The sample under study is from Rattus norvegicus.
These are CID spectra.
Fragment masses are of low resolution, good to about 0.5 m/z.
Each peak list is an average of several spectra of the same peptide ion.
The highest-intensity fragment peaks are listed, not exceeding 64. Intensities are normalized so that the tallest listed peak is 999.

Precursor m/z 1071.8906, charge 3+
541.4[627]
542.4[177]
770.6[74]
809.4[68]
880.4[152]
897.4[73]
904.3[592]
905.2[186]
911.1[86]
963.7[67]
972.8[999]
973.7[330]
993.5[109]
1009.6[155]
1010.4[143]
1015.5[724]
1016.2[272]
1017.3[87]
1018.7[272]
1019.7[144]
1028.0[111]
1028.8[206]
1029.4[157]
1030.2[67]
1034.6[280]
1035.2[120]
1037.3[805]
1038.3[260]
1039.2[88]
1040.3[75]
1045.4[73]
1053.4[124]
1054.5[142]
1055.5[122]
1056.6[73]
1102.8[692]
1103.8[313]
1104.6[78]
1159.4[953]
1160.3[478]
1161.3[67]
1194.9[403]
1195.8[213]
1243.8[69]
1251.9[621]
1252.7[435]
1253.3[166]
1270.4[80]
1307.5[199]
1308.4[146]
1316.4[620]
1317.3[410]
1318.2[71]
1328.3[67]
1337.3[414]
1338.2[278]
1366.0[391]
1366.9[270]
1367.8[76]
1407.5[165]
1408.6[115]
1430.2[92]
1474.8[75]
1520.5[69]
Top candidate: IGPSEVENALMEHPAVVETAVISSPDPIRR
Probability correct: 0.99
Mods: none
Chemical formula: C139H229N39O46S
Protein: Acyl-coenzyme A synthetase ACSM2, mitochondrial (Acsm2, O70490)
Protein positions: 473-502
Order taken from the database: I1-G2, P3-S4, P14-V16, V17-D26, P27-R29
Peak assignments: 972.8 [y18++], 1159.4 [y21++], 1037.3 [y19++], 1015.5 [y28+++], 1102.8 [y20++], 541.4 [y4], 1251.9 [y23++], 1316.4 [y24++], 904.3 [y17++], 1337.3 [b26++], 1194.9 [y22++], 1366.0 [y25++], 542.4 [y4 M+1], 1407.5 [b13], 880.4 [b9-NH3], 1408.6 [b13 M+1], 993.5 [b10-NH3 or b19-H2O++], 1430.2 [y26++], 911.1 [y25+++], 770.6 [y14++], 897.4 [b9], 1520.5 [b29++], 809.4 [b8-NH3], 963.7 [y18-H2O++], 1328.3 [b26-H2O++]